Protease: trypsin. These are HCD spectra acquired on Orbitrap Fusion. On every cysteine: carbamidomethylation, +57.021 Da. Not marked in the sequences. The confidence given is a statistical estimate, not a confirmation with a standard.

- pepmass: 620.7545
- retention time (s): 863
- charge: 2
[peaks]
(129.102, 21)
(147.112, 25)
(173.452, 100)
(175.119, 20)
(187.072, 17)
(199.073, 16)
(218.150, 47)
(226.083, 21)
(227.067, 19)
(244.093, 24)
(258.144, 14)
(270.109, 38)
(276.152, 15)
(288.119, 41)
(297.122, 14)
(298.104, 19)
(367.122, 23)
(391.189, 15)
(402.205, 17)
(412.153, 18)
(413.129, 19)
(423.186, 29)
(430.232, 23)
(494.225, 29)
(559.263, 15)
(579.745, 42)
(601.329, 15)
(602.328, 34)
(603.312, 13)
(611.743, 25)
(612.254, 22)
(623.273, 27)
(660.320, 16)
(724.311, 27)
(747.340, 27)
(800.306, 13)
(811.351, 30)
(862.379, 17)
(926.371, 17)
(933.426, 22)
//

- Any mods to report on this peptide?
  Yes, it is modified: oxidation on M9.

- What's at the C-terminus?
  Lysine, K.

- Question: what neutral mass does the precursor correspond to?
  Subtract 1.00728 from the m/z and multiply the result by 2: 1239.494 Da.

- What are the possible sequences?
  QDADSTEAM[Oxidation]EK
Estimated confidence: 99%

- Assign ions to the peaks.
  147.112 (y1), 276.152 (y2), 423.186 (y3), 494.225 (y4), 623.273 (y5), 724.311 (y6), 811.351 (y7), 926.371 (y8), 244.093 (b2), 129.102 (y1-H2O), 258.144 (y2-H2O), 660.320 (y6-CH4SO), 862.379 (y8-CH4SO), 226.083 (b2-H2O), 227.067 (b2-NH3), 297.122 (b3-H2O), 298.104 (b3-NH3), 412.153 (b4-H2O), 413.129 (b4-NH3), 800.306 (b8-H2O), 611.743 (parent-H2O^2)

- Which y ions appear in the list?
  y1, y2, y3, y4, y5, y6, y7 and y8.